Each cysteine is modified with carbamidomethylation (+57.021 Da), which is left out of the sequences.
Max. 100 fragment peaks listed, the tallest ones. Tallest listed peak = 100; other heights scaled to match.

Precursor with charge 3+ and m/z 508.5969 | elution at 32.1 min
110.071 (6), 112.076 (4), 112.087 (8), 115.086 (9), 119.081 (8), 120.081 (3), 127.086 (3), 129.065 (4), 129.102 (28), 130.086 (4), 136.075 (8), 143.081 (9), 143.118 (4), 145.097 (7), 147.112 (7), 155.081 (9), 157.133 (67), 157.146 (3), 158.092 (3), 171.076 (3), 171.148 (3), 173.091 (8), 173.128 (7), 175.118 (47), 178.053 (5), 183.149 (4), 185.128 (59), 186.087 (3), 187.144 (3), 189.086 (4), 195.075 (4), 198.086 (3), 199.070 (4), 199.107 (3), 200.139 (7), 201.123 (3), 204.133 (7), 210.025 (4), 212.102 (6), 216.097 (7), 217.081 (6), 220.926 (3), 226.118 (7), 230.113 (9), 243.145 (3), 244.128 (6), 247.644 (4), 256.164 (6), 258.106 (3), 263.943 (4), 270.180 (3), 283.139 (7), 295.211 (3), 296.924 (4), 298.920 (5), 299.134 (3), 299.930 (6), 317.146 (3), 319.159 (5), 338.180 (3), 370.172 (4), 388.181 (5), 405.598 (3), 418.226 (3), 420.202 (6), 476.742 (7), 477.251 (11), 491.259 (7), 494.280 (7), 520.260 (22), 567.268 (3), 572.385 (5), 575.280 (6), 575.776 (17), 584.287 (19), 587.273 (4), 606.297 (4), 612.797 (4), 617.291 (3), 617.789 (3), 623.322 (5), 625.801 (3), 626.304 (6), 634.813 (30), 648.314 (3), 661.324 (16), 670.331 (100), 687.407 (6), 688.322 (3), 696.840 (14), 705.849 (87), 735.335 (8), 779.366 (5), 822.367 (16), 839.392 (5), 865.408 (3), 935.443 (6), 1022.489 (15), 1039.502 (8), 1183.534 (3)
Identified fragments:
- 175.12: y1
- 494.28: y3
- 247.64: y3++
- 623.32: y4
- 839.39: y6
- 420.20: y6++
- 476.74: y7++
- 1039.50: y8
- 520.26: y8++
- 584.29: y9++
- 634.81: y10++
- 670.33: y11++
- 705.85: y12++
- 185.13: b2
- 256.16: b3
- 158.09: y1-NH3
- 477.25: y3-NH3
- 606.30: y4-NH3
- 735.34: y5-NH3
- 822.37: y6-NH3
- 1022.49: y8-NH3
- 575.28: y9-H2O++
- 575.78: y9-NH3++
- 625.80: y10-H2O++
- 626.30: y10-NH3++
- 661.32: y11-H2O++
- 696.84: y12-H2O++
- 157.13: a2
- 115.09: int. AA-CO
- 143.08: int. AA
- 145.10: int. AT-CO
- 155.08: int. AT-H2O
- 173.09: int. AT
- 173.13: int. SL-CO
- 189.09: int. SE-CO
- 198.09: int. QS-H2O
- 199.07: int. SE-H2O
- 201.12: int. SL
- 212.10: int. TQ-H2O
- 216.10: int. QS
- 217.08: int. SE
- 226.12: int. AAT-H2O
- 230.11: int. TQ
- 244.13: int. AAT
- 299.13: int. TQS-H2O
- 317.15: int. TQS
- 388.18: int. ATQS
- 112.09: R-NH3 immonium
- 136.08: Y immonium
Hits:
1. IAATQSLSEEYRR, probability 99%
PTMs: none; Chemical formula: C64H106N20O23; Backbone bonds with an ion: 10 of 12; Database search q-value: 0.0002; Source protein: ANTAR domain-containing protein (NITMOv2_1249, A0A0K2GAP7); Location: 241-253; Taxon: Nitrospira moscoviensis; Order not fixed by the main ion series: S8-E9, Y11-R12

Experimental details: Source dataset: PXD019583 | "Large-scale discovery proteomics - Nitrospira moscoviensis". The sample under study is from Nitrospira moscoviensis. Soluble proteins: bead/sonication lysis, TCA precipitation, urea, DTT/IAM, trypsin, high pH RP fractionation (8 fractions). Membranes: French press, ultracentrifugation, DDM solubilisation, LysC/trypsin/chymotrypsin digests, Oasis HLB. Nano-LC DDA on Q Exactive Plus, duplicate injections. Experimental condition: run type: fraction series; strain: M-1; genome: NZ_CP011801.1; material: cells; medium: NOB mineral salts medium with nitrite; setting: membrane bioreactor, steady state; extract: soluble protein fraction, high pH reversed-phase fractionated; fraction: high pH fraction 3. Digest: trypsin.